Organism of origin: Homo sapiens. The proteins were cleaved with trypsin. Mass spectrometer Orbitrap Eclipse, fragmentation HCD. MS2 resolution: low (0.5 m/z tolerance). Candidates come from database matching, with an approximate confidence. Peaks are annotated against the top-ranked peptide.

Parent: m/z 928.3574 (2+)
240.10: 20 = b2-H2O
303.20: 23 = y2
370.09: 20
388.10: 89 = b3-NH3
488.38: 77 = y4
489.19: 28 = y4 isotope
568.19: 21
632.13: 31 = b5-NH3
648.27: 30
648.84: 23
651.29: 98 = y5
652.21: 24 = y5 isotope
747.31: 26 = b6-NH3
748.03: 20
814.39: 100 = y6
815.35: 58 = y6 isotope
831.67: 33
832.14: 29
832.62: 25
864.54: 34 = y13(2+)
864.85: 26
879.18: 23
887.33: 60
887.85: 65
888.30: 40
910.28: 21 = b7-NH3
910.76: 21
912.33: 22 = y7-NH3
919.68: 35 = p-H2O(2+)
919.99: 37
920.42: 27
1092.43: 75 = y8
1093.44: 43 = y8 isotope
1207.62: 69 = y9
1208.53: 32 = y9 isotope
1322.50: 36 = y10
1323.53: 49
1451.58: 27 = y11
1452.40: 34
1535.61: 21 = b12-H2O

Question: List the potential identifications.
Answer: QEM[Oxidation]EDDYDYYGQQR (confidence 99%)

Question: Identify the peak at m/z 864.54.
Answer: The peak at m/z 864.54 belongs to y13(2+), i.e. the last 13 residues (EMEDDYDYYGQQR), charge 2+.